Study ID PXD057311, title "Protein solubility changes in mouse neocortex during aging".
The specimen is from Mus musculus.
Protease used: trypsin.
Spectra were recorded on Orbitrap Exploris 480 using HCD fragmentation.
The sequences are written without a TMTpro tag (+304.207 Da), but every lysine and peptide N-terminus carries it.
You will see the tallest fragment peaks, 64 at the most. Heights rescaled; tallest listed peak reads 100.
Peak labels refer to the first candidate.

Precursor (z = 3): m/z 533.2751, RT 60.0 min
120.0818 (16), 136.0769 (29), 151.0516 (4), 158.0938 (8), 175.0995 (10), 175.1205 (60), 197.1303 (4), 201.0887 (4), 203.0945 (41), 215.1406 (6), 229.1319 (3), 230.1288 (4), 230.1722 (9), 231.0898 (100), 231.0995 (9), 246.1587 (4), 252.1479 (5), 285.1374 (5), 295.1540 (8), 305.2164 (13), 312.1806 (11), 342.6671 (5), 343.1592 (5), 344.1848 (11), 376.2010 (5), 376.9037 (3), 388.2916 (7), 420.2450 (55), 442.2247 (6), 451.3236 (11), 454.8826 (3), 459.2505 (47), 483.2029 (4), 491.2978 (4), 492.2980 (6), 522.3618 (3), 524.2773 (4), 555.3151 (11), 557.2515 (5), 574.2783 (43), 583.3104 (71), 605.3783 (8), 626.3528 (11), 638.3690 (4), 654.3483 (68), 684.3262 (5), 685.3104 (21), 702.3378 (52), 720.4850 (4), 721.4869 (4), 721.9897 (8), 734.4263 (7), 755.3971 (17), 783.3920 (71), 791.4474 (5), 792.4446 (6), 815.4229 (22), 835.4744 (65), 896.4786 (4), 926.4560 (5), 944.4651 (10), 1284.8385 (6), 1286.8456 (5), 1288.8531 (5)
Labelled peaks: 120.0818 = Imm-F, 136.0769 = Imm-Y, 158.0938 = y1-17, 175.1205 = y1, 201.0887 = internal-AE, 230.1288 = y3^2, 285.1374 = internal-FH, 295.1540 = y2-17, 305.2164 = whole tag, 312.1806 = y2, 342.6671 = y5-18^2, 343.1592 = y5-17^2, 420.2450 = b1, 442.2247 = y3-17, 459.2505 = y3, 555.3151 = a2, 557.2515 = y4-17, 574.2783 = y4, 583.3104 = b2, 626.3528 = a3, 654.3483 = b3, 684.3262 = y5-18, 685.3104 = y5-17, 702.3378 = y5, 755.3971 = a4, 783.3920 = b4, 815.4229 = y6, 896.4786 = b5, 926.4560 = y7-18, 944.4651 = y7
Best candidate: DYAEIQDFHR
Reliability: confident, 99%
Calculated mass: 1596.7857 Da
Bonds covered: 9 of 9
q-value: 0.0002
Species: Mus musculus
Precursor neutral mass: 1596.803 Da
Order not fixed by the main ion series: none